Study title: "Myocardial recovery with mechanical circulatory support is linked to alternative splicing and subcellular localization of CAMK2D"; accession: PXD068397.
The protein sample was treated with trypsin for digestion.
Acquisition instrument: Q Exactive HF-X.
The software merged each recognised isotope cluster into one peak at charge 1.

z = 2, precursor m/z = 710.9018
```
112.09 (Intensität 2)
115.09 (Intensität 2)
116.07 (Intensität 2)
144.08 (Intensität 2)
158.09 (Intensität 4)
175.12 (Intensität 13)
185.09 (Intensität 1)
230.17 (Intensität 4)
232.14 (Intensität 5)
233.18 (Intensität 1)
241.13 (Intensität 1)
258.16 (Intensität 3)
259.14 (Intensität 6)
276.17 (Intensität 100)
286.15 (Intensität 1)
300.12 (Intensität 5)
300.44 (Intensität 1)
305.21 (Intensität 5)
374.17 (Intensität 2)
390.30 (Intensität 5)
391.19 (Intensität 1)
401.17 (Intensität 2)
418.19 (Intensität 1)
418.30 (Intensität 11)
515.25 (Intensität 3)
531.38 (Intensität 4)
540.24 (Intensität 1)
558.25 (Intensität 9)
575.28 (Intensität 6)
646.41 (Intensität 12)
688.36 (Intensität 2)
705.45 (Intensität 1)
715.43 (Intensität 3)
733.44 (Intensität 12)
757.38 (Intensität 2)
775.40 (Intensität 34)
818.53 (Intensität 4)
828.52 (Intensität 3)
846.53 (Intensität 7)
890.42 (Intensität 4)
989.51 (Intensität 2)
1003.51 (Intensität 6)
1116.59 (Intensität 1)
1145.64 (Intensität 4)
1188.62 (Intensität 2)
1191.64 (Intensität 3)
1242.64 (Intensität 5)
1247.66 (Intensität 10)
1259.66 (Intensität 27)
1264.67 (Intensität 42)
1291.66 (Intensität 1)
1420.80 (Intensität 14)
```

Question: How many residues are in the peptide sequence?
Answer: 10 residues in total.

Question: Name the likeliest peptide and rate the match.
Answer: [+304.2071]-LLDSLPSDTR, probability 0.99

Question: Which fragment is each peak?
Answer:
175.12 → y1
276.17 → y2
391.19 → y3
575.28 → y5
688.36 → y6
775.40 → y7
890.42 → y8
1003.51 → y9
418.30 → b1
531.38 → b2
646.41 → b3
733.44 → b4
846.53 → b5
1145.64 → b8
158.09 → y1-NH3
258.16 → y2-H2O
259.14 → y2-NH3
374.17 → y3-NH3
558.25 → y5-NH3
757.38 → y7-H2O
715.43 → b4-H2O
828.52 → b5-H2O
390.30 → a1
705.45 → a4
818.53 → a5
1420.80 → prec
185.09 → internal PS
300.12 → internal PSD
401.17 → internal PSDT
112.09 → immonium R-NH3
305.21 → tag ion

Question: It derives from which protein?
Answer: Plasma protease C1 inhibitor (SERPING1, P05155), residues 277 to 286.

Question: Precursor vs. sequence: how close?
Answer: The error is -0.2 ppm, given a calculated m/z of 710.9020.

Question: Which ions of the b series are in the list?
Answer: b1, b2, b3, b4, b5 and b8.

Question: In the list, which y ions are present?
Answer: y1, y2, y3, y5, y6, y7, y8 and y9.